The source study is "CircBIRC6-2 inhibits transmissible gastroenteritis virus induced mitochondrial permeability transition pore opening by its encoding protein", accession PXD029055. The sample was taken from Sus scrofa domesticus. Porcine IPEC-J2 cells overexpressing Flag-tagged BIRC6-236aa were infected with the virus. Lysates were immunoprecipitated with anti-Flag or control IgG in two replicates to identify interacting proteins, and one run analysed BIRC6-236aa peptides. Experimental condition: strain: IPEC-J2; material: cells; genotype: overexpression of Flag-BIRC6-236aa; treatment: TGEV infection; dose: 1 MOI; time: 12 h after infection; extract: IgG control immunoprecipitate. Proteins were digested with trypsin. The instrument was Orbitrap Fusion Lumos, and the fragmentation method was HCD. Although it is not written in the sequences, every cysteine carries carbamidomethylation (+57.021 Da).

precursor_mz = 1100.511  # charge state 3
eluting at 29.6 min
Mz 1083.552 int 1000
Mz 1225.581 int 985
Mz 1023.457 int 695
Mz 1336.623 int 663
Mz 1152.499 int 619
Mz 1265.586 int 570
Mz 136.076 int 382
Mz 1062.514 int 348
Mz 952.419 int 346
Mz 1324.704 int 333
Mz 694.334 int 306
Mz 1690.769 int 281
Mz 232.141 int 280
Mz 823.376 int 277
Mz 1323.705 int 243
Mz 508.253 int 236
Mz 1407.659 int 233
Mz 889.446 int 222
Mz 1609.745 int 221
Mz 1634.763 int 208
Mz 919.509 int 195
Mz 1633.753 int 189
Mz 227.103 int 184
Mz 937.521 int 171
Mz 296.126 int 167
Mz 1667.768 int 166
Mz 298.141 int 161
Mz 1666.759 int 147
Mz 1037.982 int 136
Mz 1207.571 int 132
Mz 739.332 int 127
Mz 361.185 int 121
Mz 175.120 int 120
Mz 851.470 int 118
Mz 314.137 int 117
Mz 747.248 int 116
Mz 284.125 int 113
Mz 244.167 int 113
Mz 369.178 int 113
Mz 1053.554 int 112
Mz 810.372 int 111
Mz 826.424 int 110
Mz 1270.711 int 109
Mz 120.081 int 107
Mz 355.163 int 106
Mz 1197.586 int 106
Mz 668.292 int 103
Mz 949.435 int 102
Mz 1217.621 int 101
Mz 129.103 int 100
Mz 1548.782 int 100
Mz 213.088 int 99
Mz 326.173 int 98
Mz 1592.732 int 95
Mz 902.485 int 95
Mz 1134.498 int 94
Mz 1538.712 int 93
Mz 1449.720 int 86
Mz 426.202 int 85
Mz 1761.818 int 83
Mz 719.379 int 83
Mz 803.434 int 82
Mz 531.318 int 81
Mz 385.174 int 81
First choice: KSDLFQDDLYPDTAGPEAALEAEEWFEGR
Confidence in the match: confident
Alternatives: nothing close
PTMs: none; Calculated mass: 3298.4942 Da; Backbone bonds with an ion: 19 of 28; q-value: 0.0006
Peak identities:
| m/z | ion |
|---|---|
| 120.081 | Imm-F |
| 136.076 | Imm-Y |
| 175.120 | y1 |
| 213.088 | internal-PD |
| 227.103 | internal-PE |
| 232.141 | y2 |
| 284.125 | internal-GPE |
| 298.141 | internal-PEA |
| 314.137 | b3-17 |
| 355.163 | internal-AGPE |
| 361.185 | y3 |
| 369.178 | internal-PEAA |
| 385.174 | internal-PDTA |
| 508.253 | y4 |
| 694.334 | y5 |
| 719.379 | b6 |
| 823.376 | y6 |
| 949.435 | b8 |
| 952.419 | y7 |
| 1023.457 | y8 |
| 1037.982 | y19^2 |
| 1062.514 | b9 |
| 1134.498 | y9-18 |
| 1152.499 | y9 |
| 1197.586 | a10 |
| 1207.571 | b10-18 |
| 1225.581 | b10 |
| 1265.586 | y10 |
| 1336.623 | y11 |
| 1407.659 | y12 |
| 1538.712 | b13 |
| 1592.732 | b14-17 |
| 1609.745 | b14 |
| 1633.753 | y14 |
| 1634.763 | y14 13C |
| 1666.759 | b15 |
| 1667.768 | b15 13C |
| 1690.769 | y15 |
| 1761.818 | y16 |